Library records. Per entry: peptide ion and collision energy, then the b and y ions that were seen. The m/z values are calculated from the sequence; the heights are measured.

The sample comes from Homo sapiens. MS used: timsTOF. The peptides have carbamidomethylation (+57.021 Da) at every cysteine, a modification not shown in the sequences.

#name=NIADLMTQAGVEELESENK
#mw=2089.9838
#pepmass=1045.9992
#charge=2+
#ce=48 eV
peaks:
[390.198:0.702] = y3
[414.198:0.464] = b4
[477.230:0.845] = y4
[527.282:0.810] = b5
[606.273:0.774] = y5
[658.323:0.702] = b6
[759.371:0.333] = b7
[848.400:0.405] = y7
[887.429:0.655] = b8
[958.466:0.464] = b9
[977.442:1.000] = y8
[1076.511:0.560] = y9
[1133.532:0.893] = y10
[1204.569:0.476] = y11

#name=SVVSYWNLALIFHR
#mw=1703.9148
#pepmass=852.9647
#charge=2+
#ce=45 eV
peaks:
[373.208:0.312] = b4
[459.246:0.545] = y3
[572.330:0.571] = y4
[685.414:1.000] = y5
[722.351:0.390] = b6
[756.452:0.812] = y6
[869.536:0.078] = y7
[949.478:0.351] = b8
[983.578:0.812] = y8
[1169.658:0.162] = y9
[1332.721:0.253] = y10
[1419.753:0.143] = y11

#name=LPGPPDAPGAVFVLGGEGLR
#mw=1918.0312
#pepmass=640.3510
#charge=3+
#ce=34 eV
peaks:
[211.144:0.343] = b2
[474.269:0.807] = y9^2
[531.289:0.271] = y5
[588.310:0.800] = y6
[648.335:0.536] = b7
[701.394:0.929] = y7
[745.388:0.564] = b8
[802.409:0.386] = b9
[873.446:0.450] = b10
[972.515:1.000] = b11
[1119.583:0.243] = b12